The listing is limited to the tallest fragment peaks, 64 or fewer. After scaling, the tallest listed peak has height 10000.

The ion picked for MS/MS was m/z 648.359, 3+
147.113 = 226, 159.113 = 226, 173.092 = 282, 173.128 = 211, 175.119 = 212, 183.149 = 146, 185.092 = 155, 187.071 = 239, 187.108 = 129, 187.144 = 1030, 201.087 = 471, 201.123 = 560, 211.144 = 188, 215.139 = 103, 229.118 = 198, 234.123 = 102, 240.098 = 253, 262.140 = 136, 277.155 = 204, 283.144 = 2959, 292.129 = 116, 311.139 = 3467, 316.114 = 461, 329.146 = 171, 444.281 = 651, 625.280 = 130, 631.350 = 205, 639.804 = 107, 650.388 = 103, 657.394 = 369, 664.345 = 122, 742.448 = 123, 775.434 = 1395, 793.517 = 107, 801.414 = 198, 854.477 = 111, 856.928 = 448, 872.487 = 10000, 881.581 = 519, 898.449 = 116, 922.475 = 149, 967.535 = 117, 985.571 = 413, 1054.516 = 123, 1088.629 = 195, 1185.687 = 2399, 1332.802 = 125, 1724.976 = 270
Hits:
1) AEQMGLKPPLEVYQVLK (99%)
PTMs: none
Molecular formula: C89H147N21O25S
Explained intensity: 26%
Bonds covered: 8 of 16
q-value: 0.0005
Precursor neutral mass: 1942.055 Da
Fragment ions:
  147.113 y1
  650.388 y5
  1088.629 y9
  1185.687 y10
  657.394 y11²⁺
  742.448 y13²⁺
  201.087 b2
  329.146 b3
  1724.976 y15-H2O
  311.139 b3-H2O
  173.092 a2

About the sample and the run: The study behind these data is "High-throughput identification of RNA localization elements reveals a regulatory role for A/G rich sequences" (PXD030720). Sample from Mus musculus. Recorded for this sample: material: RNA pull-down eluate from differentiated neuronal cell lysate; extract: desthiobiotinylated RNA affinity purification. enzyme=trypsin. Analysis was carried out on Q Exactive HF. Note that fragments of known charge are reported as if singly charged.